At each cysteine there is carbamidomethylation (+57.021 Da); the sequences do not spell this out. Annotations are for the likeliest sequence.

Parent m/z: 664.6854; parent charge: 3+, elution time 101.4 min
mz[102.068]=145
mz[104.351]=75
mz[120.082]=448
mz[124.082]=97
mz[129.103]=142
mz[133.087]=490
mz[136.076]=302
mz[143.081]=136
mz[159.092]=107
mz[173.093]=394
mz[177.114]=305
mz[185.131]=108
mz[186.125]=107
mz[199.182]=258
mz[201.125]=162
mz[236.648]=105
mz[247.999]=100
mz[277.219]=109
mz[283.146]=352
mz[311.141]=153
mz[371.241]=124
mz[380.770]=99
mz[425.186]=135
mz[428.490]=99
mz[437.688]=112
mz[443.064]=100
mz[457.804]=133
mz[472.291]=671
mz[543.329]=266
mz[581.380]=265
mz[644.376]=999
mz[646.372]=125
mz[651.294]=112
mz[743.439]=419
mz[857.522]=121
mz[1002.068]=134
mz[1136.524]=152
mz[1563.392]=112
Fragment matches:
y4+	472.291
y4++	236.648
y5+ +A	543.329
y6+ +T	644.376
y7+ +V	743.439
b2+ +FY	311.141
b3+ +N	425.186
b10+	1136.524
a2+	283.146
TA internal	173.093
AL internal	185.131
VT internal	201.125
imm(F)	120.082
imm(Y)	136.076
Likeliest peptide: FYNPLTDVDALVTAPISR, probability 0.90
Elemental formula: C91H142N22O28
Calculated mass: 1991.0364 Da
Precursor error: -1.0 ppm
Bonds covered: 7 of 17
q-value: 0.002
Observed mass: 1991.034 Da

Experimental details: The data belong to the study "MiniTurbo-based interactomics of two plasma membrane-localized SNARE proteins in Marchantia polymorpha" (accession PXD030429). Material from Marchantia polymorpha was analysed. The protease here was trypsin. The measurements used Q Exactive as the mass spectrometer and HCD for fragmentation.